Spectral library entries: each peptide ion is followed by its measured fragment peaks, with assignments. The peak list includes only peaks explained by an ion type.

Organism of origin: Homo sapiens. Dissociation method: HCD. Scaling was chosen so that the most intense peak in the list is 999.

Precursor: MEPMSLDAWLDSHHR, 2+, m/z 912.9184
110.072 216 imm H
159.093 86 imm W
175.120 598 y1
201.107 294 int. PM-CO
201.124 115 int. SL
229.103 202 int. PM
233.096 287 a2
261.092 273 b2
298.126 85 int. PMS-H2O
312.181 137 y2
316.135 287 int. PMS
536.273 774 y4
544.248 530 int. PMSLD
651.303 410 y5
668.826 88 y11(2+)
764.386 583 y6
774.372 236 y13-NH3(2+)
782.875 999 y13(2+)
904.397 92 prec-NH3(2+)
950.476 411 y7
1021.499 716 y8
1136.541 648 y9
1249.614 255 y10
1336.646 315 y11
1564.758 125 y13
Probability: 99%

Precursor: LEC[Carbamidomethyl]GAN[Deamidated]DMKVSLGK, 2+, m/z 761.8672
129.102 787 y1-H2O
130.085 154 y1-NH3
133.042 688 imm C(cam)
143.117 125 int. LG-CO
147.112 116 y1
171.113 90 int. LG
187.107 121 y2-NH3
204.134 675 y2
215.138 896 a2
218.059 124 int. C[Carbamidomethyl]G
243.132 579 b2
289.094 114 int. C[Carbamidomethyl]GA
317.215 122 y3
403.161 134 b3
404.121 79 int. C[Carbamidomethyl]GAN[Deamidated]
404.248 471 y4
503.319 122 y5
632.289 101 y12-NH3(2+)
640.800 999 y12(2+)
705.328 114 y13(2+)
877.482 109 y8
992.501 164 y9
1063.534 112 y10
1120.555 472 y11
1280.591 177 y12
Probability: 99%

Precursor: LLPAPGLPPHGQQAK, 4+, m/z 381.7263
110.072 113 imm H
127.088 28 int. PG-CO
129.103 170 y1-H2O
130.087 55 y1-NH3
141.103 261 int. PA-CO
147.114 125 y1
155.083 229 int. PG
169.099 250 int. PA
195.114 45 int. PP
199.182 261 a2
201.125 118 y2-NH3
226.119 51 int. APG
227.177 136 b2
235.121 47 int. PH
268.168 203 int. PGL
282.182 28 int. LPA
288.158 27 y8(3+)
323.174 291 int. PAPG
324.232 99 b3
334.681 344 y6(2+)
346.213 33 y3
377.213 183 y11(3+)
395.270 122 b4
431.734 999 y8(2+)
436.260 52 int. PAPGL
531.294 207 y5
549.347 60 b6
565.318 119 y11(2+)
668.353 168 y6
765.415 205 y7
862.460 232 y8
Probability: 99%